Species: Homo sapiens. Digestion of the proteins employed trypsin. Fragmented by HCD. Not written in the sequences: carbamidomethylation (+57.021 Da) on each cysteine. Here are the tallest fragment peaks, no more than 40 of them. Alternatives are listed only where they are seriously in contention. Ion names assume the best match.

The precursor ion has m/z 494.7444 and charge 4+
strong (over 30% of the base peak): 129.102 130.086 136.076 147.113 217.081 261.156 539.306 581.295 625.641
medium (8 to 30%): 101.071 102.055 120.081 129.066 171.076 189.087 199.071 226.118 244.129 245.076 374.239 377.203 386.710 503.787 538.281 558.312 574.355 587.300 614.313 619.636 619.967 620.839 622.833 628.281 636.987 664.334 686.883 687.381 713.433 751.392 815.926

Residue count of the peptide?
The peptide is 17 residues long.

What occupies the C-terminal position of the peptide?
K, that is, lysine.

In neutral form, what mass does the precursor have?
1974.948 Da. Working: subtract the proton mass 1.00728 from the m/z, then multiply by 4.

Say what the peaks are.
101.071: Q immonium
102.055: E immonium
129.102: y1-H2O
130.086: y1-NH3
147.113: y1
189.087: a2
199.071: b2-H2O
217.081: b2
244.129: y2-NH3
245.076: internal DE
261.156: y2
374.239: y3
558.312: y10^2
574.355: y5
587.300: y15^3
622.833: y11^2
625.641: y16^3
686.883: y12^2
687.381: y12^2 13C
815.926: y14^2

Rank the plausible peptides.
TDEEEKEDRAAQSLLNK, 99%

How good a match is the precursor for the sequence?
Against the calculated m/z of 494.7446, the error is -0.5 ppm.

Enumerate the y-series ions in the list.
y1, y2, y3, y5, y10, y11, y12, y14, y15 and y16.

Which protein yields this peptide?
ATP-dependent RNA helicase DDX19A (DDX19A, Q9NUU7), residues 47 to 63 (not unique: other genes encoding it, 1).

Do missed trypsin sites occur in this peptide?
missed=2; after K6 and R9.